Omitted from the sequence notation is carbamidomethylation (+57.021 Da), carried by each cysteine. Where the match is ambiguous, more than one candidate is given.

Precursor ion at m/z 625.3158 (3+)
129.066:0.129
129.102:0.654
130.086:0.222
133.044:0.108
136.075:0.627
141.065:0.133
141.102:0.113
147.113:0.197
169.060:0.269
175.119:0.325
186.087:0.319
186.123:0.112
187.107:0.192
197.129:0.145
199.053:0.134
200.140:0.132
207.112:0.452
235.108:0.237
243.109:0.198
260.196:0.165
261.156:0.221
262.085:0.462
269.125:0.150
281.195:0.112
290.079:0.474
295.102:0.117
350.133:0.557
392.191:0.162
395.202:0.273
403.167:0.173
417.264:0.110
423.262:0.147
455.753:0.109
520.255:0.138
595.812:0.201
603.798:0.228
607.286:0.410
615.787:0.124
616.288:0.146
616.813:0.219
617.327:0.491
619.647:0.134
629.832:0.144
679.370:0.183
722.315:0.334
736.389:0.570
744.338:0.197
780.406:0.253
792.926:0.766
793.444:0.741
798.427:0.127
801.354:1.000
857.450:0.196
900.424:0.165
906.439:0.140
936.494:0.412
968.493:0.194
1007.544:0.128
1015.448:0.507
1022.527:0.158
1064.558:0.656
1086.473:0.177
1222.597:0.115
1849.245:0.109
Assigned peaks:
147.11  y1+
261.16  y3+
392.19  y4+
520.26  y6+
607.29  y7+
722.32  y8+
906.44  y10+
629.83  y13++
679.37  y14++
736.39  y15++
792.93  y16++
857.45  y17++
290.08  b2+
403.17  b3+
968.49  b8+
129.10  y1-H2O+
130.09  y1-NH3+
186.12  y2-H2O+
187.11  y2-NH3+
1064.56  b9-NH3+
133.04  a1+
262.09  a2+
619.65  p-NH3+++
Candidates, best first:
1. CELNVRPVIADSGAMGGK [99%]
Chemical formula: C77H132N24O26S2 | Calculated monoisotopic mass: 1872.9186 Da | Protein's organism: Bacillus atrophaeus | Precursor neutral mass: 1872.926 Da | Stretches of unproven order: R6-V8, I9-A10, G13-A14

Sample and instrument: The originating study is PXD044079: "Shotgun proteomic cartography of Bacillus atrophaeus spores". Sample species: Bacillus atrophaeus ATCC 9372. Conditions of this sample: strain: ATCC 9372; material: spores; extract: SDS-PAGE single band, trypsin digest. The peptides result from digestion with trypsin. Instrument for these spectra: Q Exactive HF.